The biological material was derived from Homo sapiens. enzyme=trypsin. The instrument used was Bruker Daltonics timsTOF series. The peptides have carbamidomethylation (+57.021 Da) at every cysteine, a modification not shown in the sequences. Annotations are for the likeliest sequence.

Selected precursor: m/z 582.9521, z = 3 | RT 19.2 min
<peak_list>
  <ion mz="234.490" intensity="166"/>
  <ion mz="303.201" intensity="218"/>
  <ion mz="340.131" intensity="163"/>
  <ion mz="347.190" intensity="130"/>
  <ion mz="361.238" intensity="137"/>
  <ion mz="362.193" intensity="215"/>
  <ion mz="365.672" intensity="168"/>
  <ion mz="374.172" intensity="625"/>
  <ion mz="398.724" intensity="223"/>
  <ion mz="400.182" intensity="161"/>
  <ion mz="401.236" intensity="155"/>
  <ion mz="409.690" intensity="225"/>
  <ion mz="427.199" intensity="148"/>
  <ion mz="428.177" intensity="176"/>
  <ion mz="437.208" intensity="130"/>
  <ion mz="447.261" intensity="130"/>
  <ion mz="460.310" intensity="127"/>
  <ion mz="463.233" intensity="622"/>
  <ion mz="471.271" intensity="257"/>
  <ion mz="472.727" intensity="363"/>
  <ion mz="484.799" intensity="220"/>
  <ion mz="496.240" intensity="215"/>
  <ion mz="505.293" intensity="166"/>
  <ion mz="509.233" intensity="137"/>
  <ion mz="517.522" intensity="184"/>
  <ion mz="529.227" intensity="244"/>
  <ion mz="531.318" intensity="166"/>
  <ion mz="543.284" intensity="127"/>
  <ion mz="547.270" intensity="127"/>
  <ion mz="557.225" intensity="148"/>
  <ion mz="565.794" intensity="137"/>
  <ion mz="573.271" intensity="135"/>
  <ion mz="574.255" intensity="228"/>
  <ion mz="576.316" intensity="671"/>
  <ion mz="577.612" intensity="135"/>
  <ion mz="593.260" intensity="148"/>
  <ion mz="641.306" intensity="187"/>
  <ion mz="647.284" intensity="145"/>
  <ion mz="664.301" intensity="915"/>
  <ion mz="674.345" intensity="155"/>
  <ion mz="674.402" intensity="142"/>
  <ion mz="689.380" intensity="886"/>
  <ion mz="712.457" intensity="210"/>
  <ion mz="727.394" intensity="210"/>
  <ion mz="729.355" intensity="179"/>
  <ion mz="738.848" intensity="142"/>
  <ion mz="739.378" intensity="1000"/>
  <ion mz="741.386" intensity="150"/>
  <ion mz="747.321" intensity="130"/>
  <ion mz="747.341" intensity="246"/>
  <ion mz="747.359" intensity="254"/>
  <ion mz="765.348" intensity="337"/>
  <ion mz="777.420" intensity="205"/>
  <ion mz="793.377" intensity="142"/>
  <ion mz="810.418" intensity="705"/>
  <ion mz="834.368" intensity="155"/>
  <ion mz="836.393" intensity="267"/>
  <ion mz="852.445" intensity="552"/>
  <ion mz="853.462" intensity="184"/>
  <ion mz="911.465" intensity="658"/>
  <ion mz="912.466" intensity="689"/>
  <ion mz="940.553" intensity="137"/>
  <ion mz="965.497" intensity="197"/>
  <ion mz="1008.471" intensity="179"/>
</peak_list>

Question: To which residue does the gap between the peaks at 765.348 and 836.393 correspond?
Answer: The peaks are 71.045 apart, matching alanine (A) with residue mass 71.037.

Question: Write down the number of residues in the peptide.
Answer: The peptide is 17 residues long.

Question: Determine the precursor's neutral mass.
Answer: From (m/z − 1.00728) × 3 we get 1745.834 Da.

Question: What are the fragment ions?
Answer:
303.201  y(3)
463.233  y(4)
576.316  y(5)
739.378  y(6)
810.418  y(7)
911.465  y(8)
593.260  b(6)
664.301  b(7)
765.348  b(8)
836.393  b(9)
1008.471  b(11)
793.377  y(7)-NH3
641.306  y(13)-NH3++
747.359  y(15)-NH3++
747.341  b(8)-H2O
374.172  b(8)-H2O++
409.690  b(9)-H2O++
428.177  int(PDSGA)
529.227  int(PDSGAT)
912.466  y(8) 13C

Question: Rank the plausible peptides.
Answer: HVPDSGATATAYLCGVK (confidence 99%)

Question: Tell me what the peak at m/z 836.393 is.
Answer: m/z 836.393 is assigned as b(9), that is, the first 9 residues (HVPDSGATA), charge 1+.

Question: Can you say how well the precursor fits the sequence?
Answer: From the calculated m/z, 582.9542, an error of -3.5 ppm follows.

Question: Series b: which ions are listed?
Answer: b6, b7, b8, b9 and b11.

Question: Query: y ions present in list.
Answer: y3, y4, y5, y6, y7 and y8.